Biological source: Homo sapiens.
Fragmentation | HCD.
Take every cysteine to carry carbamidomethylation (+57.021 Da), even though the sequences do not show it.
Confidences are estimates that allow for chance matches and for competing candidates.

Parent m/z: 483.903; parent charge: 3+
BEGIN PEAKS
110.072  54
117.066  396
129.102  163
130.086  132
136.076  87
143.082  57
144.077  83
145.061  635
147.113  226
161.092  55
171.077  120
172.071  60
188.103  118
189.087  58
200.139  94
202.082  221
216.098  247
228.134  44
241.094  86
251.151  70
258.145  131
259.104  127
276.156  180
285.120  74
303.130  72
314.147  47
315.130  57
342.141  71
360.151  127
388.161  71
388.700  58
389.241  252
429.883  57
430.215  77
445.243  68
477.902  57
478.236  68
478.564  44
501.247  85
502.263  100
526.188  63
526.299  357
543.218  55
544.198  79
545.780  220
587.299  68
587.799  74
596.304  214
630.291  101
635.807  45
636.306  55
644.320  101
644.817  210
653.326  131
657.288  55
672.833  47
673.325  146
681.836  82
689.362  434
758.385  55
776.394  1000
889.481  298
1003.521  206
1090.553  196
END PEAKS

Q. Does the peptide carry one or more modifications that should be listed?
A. No modifications to list.

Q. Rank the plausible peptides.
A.
#1 SGNTSNLSYHLEK 99%

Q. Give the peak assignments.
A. y6 at 776.394 | b2 at 145.061 | y5 at 689.362 | a2 at 117.066 | y4 at 526.299 | y7 at 889.481 | y3 at 389.241 | int(NT) at 216.098 | y1 at 147.113 | int(SN) at 202.082 | y9^2 at 545.780 | y10^2 at 596.304 | y11-NH3^2 at 644.817 | y8 at 1003.521 | y9 at 1090.553 | y2 at 276.156 | y1-H2O at 129.102 | y12-NH3^2 at 673.325 | y1-NH3 at 130.086 | y2-H2O at 258.145 | y11^2 at 653.326 | b3 at 259.104 | b4 at 360.151 | int(TS-H2O) at 171.077 | int(NT-CO) at 188.103 | y11-H2O^2 at 644.320 | y8^2 at 502.263 | int(NL-CO) at 200.139 | imm Y at 136.076 | b3-H2O at 241.094 | int(LSYH) at 501.247 | int(GN-CO) at 144.077 | y12^2 at 681.836 | b6-NH3 at 544.198 | int(NTS-H2O) at 285.120 | y10-H2O^2+i at 587.799 | int(NTS) at 303.130 | int(SYH) at 388.161 | b4-H2O at 342.141 | int(HL) at 251.151 | y10-H2O^2 at 587.299 | y7^2 at 445.243 | precursor-H2O^3+i at 478.236 | int(GN) at 172.071 | int(TS) at 189.087 | y6^2 at 388.700 | precursor-H2O^3 at 477.902 | y6-H2O at 758.385 | b6-H2O at 543.218 | b7-NH3 at 657.288 | int(TS-CO) at 161.092 | imm H at 110.072 | y12-H2O^2 at 672.833 | int(NL) at 228.134

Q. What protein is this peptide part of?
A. E3 SUMO-protein ligase ZBED1 (ZBED1, O96006), residues 57 to 69.

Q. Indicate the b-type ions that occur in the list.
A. b2, b3 and b4.

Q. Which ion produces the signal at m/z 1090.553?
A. m/z 1090.553 corresponds to y9, i.e. the last 9 residues (SNLSYHLEK), charge 1+.